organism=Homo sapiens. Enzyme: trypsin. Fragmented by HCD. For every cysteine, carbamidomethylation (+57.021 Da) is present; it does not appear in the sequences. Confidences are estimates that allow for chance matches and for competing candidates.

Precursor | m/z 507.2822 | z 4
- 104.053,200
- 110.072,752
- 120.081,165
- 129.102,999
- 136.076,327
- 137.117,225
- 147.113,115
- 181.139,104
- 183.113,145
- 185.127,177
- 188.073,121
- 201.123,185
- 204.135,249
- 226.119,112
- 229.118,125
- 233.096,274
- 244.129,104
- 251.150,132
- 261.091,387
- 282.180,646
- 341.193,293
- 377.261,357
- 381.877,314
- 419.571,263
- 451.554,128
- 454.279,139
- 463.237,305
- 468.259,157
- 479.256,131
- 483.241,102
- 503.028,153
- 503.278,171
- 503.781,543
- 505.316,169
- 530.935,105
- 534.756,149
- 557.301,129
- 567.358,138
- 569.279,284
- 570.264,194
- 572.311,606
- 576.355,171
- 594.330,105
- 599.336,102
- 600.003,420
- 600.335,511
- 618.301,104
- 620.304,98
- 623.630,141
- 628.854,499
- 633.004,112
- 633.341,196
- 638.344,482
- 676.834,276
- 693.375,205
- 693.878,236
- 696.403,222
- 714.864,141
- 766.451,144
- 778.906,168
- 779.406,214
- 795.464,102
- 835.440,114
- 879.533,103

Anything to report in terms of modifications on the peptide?
No modifications to list.

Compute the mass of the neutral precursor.
2025.100 Da, i.e. (m/z − 1.00728) × 4.

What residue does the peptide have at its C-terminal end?
K, that is, lysine.

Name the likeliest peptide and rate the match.
  LDKIKECSEKVELIHGK - 0.99

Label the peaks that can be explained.
129.102 is y1-H2O, 110.072 is imm(H), 600.335 is y15+++ isotope, 638.344 is y16+++, 600.003 is y15+++, 341.193 is y3, 204.135 is y2, 696.403 is y6, 779.406 is y13++ isotope, 201.123 is a2, 503.278 is prec-NH3++++ isotope, 778.906 is y13++, 503.028 is prec-NH3++++, 714.864 is y12++, 454.279 is y4, 567.358 is y5, 557.301 is y14+++, 229.118 is b2, 147.113 is y1, 835.440 is y14++, 795.464 is y7

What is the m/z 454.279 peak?
The m/z 454.279 peak is y4, meaning the last 4 residues (IHGK), charge 1+.